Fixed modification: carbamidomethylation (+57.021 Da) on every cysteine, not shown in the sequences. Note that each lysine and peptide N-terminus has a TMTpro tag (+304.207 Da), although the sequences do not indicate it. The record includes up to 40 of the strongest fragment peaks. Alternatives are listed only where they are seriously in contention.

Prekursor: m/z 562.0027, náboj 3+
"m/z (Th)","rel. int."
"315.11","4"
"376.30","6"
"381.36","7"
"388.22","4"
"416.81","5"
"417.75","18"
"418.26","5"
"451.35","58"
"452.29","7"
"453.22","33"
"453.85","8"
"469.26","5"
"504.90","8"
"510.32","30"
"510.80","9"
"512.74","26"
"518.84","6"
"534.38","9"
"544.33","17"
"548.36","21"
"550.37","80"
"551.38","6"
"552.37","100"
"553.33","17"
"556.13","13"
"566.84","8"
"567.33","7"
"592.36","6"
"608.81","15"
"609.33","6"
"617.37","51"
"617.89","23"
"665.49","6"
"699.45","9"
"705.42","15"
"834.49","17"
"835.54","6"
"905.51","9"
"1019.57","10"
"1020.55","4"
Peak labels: y(1) +K 451.35; y(2) +T 552.37; y(3) +L 665.49; b(2) +TW 592.36; b(3) +I 705.42; b(4) +E 834.49; b(4)^2+ 417.75; b(5) +A 905.51; b(5)^2+ 453.22; b(6) +N 1019.57; b(6)^2+ 510.32; b(7)^2+ +L 566.84; b(8)^2+ +T 617.37; y(2)-18 534.38; y(4)-18^2+ 381.36; y(5)-18^2+ 416.81; b(8)-18^2+ or b(8)-17^2+ 608.81; p-18^3+ 556.13; y(1) M+1 452.29; y(2) M+1 553.33; b(4) M+1 835.54; b(6) M+1 1020.55
Matches:
  TWIEANLTK | 0.99
Mass error: +0.6 ppm | Share of listed intensity explained: 64% | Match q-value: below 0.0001 | Neutral mass: 1682.986 Da | Residues whose order the peaks leave open: T1-W2

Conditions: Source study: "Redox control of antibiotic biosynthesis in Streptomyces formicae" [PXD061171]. Sample source (organism): Streptomyces formicae. Conditions of this sample: material: whole-cell biomass; medium: SFM agar; time: 5 days growth. The proteins were cleaved with trypsin. Spectra were acquired by CID fragmentation; the instrument was Orbitrap Eclipse. Low-resolution MS/MS; allow 0.5 m/z on fragment masses.